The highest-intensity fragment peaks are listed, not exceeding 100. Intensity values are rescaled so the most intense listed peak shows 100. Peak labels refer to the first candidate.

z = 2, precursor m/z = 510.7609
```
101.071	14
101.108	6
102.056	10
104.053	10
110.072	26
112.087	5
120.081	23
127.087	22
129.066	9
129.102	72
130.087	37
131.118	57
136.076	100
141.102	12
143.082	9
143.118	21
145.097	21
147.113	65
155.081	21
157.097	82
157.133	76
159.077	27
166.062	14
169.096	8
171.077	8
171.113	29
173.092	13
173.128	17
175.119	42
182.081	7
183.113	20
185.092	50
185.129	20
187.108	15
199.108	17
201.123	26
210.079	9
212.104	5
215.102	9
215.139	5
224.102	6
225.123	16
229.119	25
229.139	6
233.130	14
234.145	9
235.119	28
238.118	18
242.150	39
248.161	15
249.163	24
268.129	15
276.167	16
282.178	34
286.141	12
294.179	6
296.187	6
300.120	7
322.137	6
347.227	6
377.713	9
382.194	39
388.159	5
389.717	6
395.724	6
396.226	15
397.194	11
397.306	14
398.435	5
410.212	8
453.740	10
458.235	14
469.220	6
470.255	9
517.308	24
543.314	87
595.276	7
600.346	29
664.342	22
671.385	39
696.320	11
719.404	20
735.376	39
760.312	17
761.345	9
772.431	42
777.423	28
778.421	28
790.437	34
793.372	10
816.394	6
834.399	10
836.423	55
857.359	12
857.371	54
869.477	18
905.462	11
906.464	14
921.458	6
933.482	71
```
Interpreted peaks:
157.097,a2
933.482,y8
836.423,y7
185.092,b2
175.119,y1
772.431,y7-64
671.385,y6-64
735.376,y6
600.346,y5-64
517.308,y4
664.342,y5
869.477,y8-64
276.167,y2
268.129,b3-18
458.235,y8-18^2
101.071,immonium Q
286.141,b3
104.053,immonium M
410.212,y7-17^2
112.087,immonium R-17
Proposed sequence: SPTAM(+15.99)QLTR
Estimated confidence: 99%
Precursor error: +0.3 ppm | Matched intensity: 27% | Protein match: Mitochondrial glutamate carrier 1 (slc25a22a, A0AC58IWX0) | Precursor neutral mass: 1019.507 Da | Residues the ladder does not order: Q6-L7

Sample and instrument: The sample was taken from Danio rerio. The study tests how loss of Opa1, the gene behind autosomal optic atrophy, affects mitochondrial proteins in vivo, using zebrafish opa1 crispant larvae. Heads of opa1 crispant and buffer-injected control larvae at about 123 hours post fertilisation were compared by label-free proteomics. Recorded for this sample: material: larval heads. Protease used: trypsin. The experiment used Q Exactive as its mass spectrometer. The software merged each recognised isotope cluster into one peak at charge 1.